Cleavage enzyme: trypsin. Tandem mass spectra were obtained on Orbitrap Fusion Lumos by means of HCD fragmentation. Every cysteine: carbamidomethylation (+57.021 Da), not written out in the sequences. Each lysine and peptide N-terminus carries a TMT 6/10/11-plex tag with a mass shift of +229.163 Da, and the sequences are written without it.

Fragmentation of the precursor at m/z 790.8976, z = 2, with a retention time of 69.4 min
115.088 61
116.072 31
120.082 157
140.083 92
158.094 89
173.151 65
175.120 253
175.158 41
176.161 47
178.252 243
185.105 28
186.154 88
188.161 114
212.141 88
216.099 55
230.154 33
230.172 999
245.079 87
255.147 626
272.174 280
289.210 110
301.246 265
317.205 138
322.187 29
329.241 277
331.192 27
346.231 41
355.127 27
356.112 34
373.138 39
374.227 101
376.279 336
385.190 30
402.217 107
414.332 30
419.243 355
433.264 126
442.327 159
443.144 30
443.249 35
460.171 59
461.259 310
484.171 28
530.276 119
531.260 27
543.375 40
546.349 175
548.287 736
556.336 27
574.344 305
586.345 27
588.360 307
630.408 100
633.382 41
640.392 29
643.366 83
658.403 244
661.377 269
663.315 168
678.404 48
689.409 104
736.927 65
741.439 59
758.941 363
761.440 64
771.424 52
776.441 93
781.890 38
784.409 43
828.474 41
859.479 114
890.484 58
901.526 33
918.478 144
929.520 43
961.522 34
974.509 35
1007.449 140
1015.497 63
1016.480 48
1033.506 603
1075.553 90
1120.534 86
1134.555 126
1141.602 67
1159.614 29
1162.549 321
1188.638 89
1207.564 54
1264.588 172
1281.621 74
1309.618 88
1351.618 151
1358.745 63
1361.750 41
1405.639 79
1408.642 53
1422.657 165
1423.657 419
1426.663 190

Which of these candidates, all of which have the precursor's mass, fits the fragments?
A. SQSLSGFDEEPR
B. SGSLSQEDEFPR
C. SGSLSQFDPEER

Best fit: B

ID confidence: confident, 99%
Explained peaks:
175.12 → y1
272.17 → y2
419.24 → y3
548.29 → y4
663.32 → y5
1007.45 → y8
1120.53 → y9
1207.56 → y10
1264.59 → y11
317.21 → b1
374.23 → b2
461.26 → b3
574.34 → b4
661.38 → b5
918.48 → b7
1033.51 → b8
1162.55 → b9
1309.62 → b10
158.09 → y1-NH3
255.15 → y2-NH3
402.22 → y3-NH3
530.28 → y4-H2O
531.26 → y4-NH3
443.25 → b3-H2O
556.34 → b4-H2O
643.37 → b5-H2O
771.42 → b6-H2O
1015.50 → b8-H2O
1016.48 → b8-NH3
289.21 → a1
346.23 → a2
433.26 → a3
546.35 → a4
633.38 → a5
890.48 → a7
1134.56 → a9
1281.62 → a10
781.89 → prec-H2O^2
216.10 → internal-SQ
245.08 → internal-ED
355.13 → internal-QED-H2O
373.14 → internal-QED
460.17 → internal-SQED
120.08 → imm F
230.17 → tag ion
Probable co-eluting peptide: VITDM[+15.9949]STPDK (2+), giving y1 376.28, b2 442.33, b3 543.38, y3 588.36, b4 658.40, y4 689.41, y5 776.44